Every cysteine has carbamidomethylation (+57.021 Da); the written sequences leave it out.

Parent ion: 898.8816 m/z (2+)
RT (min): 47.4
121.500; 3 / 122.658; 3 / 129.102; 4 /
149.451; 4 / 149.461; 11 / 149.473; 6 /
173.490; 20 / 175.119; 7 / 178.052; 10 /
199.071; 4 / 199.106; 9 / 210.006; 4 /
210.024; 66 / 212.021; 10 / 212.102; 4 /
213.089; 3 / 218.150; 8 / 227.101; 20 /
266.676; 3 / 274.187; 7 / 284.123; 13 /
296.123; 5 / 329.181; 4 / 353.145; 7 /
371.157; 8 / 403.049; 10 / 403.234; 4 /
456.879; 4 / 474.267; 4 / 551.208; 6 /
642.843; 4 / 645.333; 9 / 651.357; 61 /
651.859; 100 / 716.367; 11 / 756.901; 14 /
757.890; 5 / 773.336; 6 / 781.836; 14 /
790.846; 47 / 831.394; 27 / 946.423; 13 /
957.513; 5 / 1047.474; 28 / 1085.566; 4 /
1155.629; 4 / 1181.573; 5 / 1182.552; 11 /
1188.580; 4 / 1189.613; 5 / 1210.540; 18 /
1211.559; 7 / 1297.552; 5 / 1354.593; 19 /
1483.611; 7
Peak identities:
* 175.12 = y1 +R
* 274.19 = y2 +V
* 403.23 = y3 +E
* 645.33 = y5 +NQ
* 716.37 = y6 +A
* 831.39 = y7 +D
* 946.42 = y8 +D
* 1047.47 = y9 +T
* 1210.54 = y10 +Y
* 1297.55 = y11 +S
* 1354.59 = y12 +G
* 1483.61 = y13 +E
* 790.85 = y14^2 +P
* 781.84 = y14-H2O^2
* 199.07 = b2-H2O
* 296.12 = b3-H2O
* 284.12 = PEG internal
* 371.16 = SPEG internal
Candidate peptides:
* ESPEGSYTDDANQEVR (near certain)
Mods: none
Elemental formula: C72H109N21O33
Theoretical neutral mass: 1795.7497 Da
Intensity explained: 35%
Precursor neutral mass: 1795.749 Da
Order taken from the database: E1-S2, N12-Q13

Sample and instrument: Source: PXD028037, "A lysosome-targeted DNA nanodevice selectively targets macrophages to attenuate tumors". Sample species: Mus musculus. Protein cleavage by trypsin. The mass spectrometer used was Orbitrap Fusion Lumos, with HCD as the fragmentation method.